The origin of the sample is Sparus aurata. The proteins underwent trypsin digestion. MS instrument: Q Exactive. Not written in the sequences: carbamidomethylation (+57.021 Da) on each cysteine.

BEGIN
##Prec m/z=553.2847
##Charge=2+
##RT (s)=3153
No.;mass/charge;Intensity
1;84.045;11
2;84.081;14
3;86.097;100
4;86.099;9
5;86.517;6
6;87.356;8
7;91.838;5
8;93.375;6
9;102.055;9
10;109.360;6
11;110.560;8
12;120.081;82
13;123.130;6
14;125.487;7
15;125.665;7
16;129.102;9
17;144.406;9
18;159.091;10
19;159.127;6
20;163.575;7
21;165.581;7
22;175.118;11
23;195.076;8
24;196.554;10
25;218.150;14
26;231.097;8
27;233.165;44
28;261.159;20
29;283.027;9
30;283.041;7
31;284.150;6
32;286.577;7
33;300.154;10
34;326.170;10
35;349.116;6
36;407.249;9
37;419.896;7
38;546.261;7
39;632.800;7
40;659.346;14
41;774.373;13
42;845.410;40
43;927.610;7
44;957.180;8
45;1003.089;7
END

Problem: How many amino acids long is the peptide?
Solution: It contains 9 residues.

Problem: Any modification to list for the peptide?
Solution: No modifications to list.

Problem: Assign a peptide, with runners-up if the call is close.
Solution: FLADINQER
Estimated probability: 0.99

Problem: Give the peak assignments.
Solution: 86.097 immonium L/I; 120.081 immonium F; 233.165 a2+; 845.410 y7+; 261.159 b2+; 659.346 y5+; 774.373 y6+; 84.045 immonium E-H2O; 175.118 y1+; 300.154 int LAD; 102.055 immonium E; 546.261 y4+

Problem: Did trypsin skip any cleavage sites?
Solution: None.

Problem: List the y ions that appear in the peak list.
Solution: y1, y4, y5, y6 and y7.

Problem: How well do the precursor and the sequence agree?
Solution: The mass error is -1.4 ppm, as the calculated m/z is 553.2855.